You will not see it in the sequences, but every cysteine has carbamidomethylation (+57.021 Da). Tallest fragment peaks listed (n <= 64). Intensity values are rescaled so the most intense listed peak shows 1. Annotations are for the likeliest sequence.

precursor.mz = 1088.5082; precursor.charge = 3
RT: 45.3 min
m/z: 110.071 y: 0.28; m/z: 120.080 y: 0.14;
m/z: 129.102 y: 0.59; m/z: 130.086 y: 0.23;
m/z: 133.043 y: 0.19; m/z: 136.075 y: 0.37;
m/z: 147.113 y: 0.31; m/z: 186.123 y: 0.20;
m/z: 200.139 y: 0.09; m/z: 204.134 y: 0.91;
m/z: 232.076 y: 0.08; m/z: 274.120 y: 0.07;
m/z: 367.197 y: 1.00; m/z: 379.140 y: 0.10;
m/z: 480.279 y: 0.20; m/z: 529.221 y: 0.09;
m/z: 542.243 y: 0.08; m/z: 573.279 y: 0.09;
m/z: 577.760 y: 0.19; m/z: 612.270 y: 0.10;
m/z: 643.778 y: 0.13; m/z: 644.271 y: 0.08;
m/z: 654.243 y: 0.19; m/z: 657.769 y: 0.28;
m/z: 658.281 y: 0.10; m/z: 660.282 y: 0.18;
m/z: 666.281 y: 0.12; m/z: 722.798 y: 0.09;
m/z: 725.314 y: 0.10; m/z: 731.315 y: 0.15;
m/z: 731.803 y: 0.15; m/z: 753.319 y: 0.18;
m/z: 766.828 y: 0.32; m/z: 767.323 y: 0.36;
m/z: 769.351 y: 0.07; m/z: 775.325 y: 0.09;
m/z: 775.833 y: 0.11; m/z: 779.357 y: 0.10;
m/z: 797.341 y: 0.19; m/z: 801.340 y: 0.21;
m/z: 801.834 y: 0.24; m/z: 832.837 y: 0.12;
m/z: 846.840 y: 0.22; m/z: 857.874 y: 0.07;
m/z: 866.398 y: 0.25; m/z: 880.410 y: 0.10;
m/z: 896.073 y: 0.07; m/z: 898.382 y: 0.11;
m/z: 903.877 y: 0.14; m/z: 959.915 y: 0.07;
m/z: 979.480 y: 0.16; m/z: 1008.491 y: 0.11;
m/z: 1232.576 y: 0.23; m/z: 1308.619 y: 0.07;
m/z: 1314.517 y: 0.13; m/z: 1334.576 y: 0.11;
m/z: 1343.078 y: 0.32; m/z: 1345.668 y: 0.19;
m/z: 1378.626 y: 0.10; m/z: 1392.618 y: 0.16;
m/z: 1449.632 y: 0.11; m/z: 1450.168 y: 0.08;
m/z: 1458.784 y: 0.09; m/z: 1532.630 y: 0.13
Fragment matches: y3 at 367.197 | y2 at 204.134 | y1-H2O at 129.102 | immonium Y at 136.075 | b14^2+ isotope at 767.323 | b14^2+ at 766.828 | b24^2+ at 1343.078 | y1 at 147.113 | b12^2+ at 657.769 | immonium H at 110.071 | y11 at 1232.576 | y1-NH3 at 130.086 | b15^2+ at 846.840 | y4 at 480.279 | y2-H2O at 186.123 | immonium C(cam) at 133.043 | b11^2+ at 577.760 | b7 at 797.341 | y12 at 1345.668 | b6 at 660.282 | b25^2+ at 1392.618 | b13^2+ at 731.315 | immonium F at 120.080 | b12 at 1314.517 | b14 at 1532.630 | b24-NH3^2+ at 1334.576 | b8 at 898.382 | y9 at 1008.491 | int. ACF at 379.140 | y10^2+ at 573.279 | b2 at 200.139 | b13-NH3^2+ at 722.798 | y13 at 1458.784 | b10^2+ at 542.243 | int. AC at 232.076 | a7 at 769.351 | b17^2+ at 959.915 | int. CI at 274.120
Putative peptide: KASEEDHTNAACFACILLSHGEENVIYGK
Probability: 99%
Monoisotopic mass: 3262.5023 Da
Precursor error: +0.1 ppm
Matched intensity: 73%
Cleavages seen: 20 of 28
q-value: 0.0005
Species: Homo sapiens
Neutral mass: 3262.503 Da

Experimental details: Derived from Homo sapiens. Digested with trypsin. Fragment spectra were generated by HCD and measured on LTQ Orbitrap Velos.